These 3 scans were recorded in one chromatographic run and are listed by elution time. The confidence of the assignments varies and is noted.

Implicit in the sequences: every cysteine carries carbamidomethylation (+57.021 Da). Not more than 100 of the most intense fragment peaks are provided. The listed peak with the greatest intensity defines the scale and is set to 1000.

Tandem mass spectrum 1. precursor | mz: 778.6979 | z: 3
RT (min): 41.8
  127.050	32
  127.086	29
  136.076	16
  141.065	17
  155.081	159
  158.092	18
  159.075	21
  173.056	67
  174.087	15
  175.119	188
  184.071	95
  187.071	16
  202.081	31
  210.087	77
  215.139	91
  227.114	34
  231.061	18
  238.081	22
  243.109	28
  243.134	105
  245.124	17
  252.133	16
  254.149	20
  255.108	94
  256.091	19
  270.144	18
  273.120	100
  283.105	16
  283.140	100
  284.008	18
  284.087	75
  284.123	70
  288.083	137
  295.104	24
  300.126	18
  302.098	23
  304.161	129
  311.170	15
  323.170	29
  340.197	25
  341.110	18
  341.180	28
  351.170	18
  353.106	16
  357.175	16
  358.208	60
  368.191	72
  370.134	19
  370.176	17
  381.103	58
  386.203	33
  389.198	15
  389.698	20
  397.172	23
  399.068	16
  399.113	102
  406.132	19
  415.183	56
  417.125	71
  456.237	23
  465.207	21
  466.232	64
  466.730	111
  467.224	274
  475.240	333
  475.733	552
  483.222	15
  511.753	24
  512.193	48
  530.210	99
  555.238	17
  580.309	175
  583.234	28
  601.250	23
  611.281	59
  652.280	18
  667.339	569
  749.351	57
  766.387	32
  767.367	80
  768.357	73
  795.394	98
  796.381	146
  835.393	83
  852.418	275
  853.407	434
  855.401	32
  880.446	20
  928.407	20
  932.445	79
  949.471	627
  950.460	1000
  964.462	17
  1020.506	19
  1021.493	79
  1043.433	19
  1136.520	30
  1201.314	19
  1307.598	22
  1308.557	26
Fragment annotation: 127.09 int(PG-CO), 136.08 Y immonium, 141.07 int(SA-H2O), 155.08 int(PG), 158.09 y1-NH3, 159.08 int(SA), 173.06 int(GD), 174.09 a3, 175.12 y1, 184.07 b3-H2O, 187.07 int(EG), 202.08 b3, 215.14 int(LE-CO), 231.06 int(DD), 243.11 int(NQ), 243.13 int(LE), 245.12 a4, 255.11 b4-H2O, 273.12 b4, 284.09 int(EGD-H2O), 284.12 int(DAP), 288.08 int(GDD), 302.10 int(EGD), 304.16 y2, 358.21 a5, 368.19 b5-H2O, 386.20 b5, 415.18 int(LEGD), 417.13 int(EGDD), 466.73 y8-H2O^2, 467.22 y3, 475.73 y8^2, 483.22 b6-NH3, 580.31 y4, 611.28 b7-NH3, 667.34 y5, 766.39 b9-H2O, 767.37 b9-NH3, 796.38 y6, 835.39 y7-H2O, 853.41 y7, 880.45 b10-NH3, 932.45 y8-H2O, 950.46 y8, 1021.49 y9, 1136.52 y10, 1308.56 y12
Top hit: GGSALNQGVLEGDDAPGQ(deam)SLYER
Confidence: 60%
Runners-up: GGSALN(deam)QGVLEGDDAPGQSLYER (25%); GGSALNQ(deam)GVLEGDDAPGQSLYER (10%)
Too few site-determining ions to place the modification firmly.

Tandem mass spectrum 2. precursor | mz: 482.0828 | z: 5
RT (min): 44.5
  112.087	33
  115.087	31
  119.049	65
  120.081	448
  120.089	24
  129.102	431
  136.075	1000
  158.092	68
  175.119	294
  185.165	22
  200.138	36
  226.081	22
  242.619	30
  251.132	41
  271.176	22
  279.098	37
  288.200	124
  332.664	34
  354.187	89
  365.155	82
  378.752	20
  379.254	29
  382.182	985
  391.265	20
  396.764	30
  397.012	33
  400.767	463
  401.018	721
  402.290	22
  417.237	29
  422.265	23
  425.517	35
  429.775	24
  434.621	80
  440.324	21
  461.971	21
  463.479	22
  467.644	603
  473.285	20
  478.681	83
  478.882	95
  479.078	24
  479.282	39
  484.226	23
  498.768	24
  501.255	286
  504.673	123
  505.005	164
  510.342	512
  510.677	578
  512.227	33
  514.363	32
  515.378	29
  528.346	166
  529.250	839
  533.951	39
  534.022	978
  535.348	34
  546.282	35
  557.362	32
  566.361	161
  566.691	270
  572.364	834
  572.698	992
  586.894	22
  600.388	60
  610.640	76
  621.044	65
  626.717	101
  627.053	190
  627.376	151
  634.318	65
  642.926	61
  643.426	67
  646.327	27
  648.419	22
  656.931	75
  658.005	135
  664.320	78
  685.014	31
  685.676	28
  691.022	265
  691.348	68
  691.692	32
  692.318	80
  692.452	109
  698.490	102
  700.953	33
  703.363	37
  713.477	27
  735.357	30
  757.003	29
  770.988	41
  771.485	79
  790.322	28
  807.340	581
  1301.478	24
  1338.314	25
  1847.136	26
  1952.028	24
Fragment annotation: 112.09 R-NH3 immonium, 120.08 F immonium, 136.08 Y immonium, 158.09 y1-NH3, 175.12 y1, 200.14 int(AK), 226.08 b2, 271.18 y2-NH3, 279.10 int(YD), 288.20 y2, 354.19 a3, 365.16 b3-NH3, 382.18 b3, 434.62 y10^3, 467.64 y11^3, 478.68 precursor-NH3^5, 478.88 precursor-NH3^5 iso1, 479.08 precursor-NH3^5 iso2, 479.28 precursor-NH3^5 iso3, 501.26 a4, 510.34 y12^3, 510.68 y12^3 iso1, 512.23 b4-NH3, 529.25 b4, 534.02 y13^3, 572.36 y14^3, 572.70 y14^3 iso1, 626.72 y15^3, 627.05 y15^3 iso1, 664.32 a5, 692.32 b5, 692.45 y11-NH3^2, 698.49 y6, 807.34 b6
Top hit: (pyro)-QNRFYDAKVRYKRALLLLR
Confidence: 99%
Runners-up: none
Theoretical neutral mass: 2405.3808 Da; Matched intensity: 68%

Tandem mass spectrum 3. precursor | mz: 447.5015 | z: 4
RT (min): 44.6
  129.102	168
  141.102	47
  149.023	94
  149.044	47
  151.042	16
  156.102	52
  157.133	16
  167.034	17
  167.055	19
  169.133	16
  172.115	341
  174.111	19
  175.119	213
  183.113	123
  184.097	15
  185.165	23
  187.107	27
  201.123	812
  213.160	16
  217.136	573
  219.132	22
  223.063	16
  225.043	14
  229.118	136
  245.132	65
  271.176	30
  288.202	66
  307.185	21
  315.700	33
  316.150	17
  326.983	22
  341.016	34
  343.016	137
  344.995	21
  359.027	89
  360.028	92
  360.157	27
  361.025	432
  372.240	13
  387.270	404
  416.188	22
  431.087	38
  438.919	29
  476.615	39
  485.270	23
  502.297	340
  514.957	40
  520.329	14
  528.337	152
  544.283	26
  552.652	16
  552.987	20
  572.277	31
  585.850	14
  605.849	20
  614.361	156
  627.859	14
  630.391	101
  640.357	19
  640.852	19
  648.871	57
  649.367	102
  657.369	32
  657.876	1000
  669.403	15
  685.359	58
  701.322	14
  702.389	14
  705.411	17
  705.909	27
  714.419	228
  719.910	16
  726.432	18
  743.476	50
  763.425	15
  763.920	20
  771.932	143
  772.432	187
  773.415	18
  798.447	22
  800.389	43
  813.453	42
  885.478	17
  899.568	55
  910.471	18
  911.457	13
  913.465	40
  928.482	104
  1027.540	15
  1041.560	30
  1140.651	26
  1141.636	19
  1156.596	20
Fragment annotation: 175.12 y1, 183.11 int(IS-H2O), 185.17 int(VL-CO), 201.12 int(IS), 213.16 int(VL), 217.14 a2, 229.12 int(LD), 245.13 b2, 271.18 y2-NH3, 288.20 y2, 307.19 y5-NH3^2, 315.70 y5^2, 316.15 int(DIS), 360.16 b3, 372.24 y6^2, 387.27 y3, 416.19 int(SGDR), 438.92 y12^3, 476.62 y13^3, 485.27 y4-NH3, 502.30 y4, 514.96 y14^3, 528.34 y9^2, 552.65 y15^3, 552.99 y15^3 iso1, 585.85 y10^2, 605.85 y11-NH3^2, 614.36 y11^2, 630.39 y5, 648.87 y12-H2O^2, 649.37 y12-NH3^2, 657.88 y12^2, 705.41 y13-H2O^2, 705.91 y13-NH3^2, 714.42 y13^2, 743.48 y6, 763.43 y14-NH3^2, 763.92 y14-NH3^2 iso1, 771.93 y14^2, 772.43 y14^2 iso1, 899.57 y8
Top hit: MLDISGDRGVLKDVIR
Confidence: 99%
Runners-up: none
Theoretical neutral mass: 1785.9771 Da; Matched intensity: 68%

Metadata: This one is from Homo sapiens. Protease: trypsin. Fragmentation | HCD.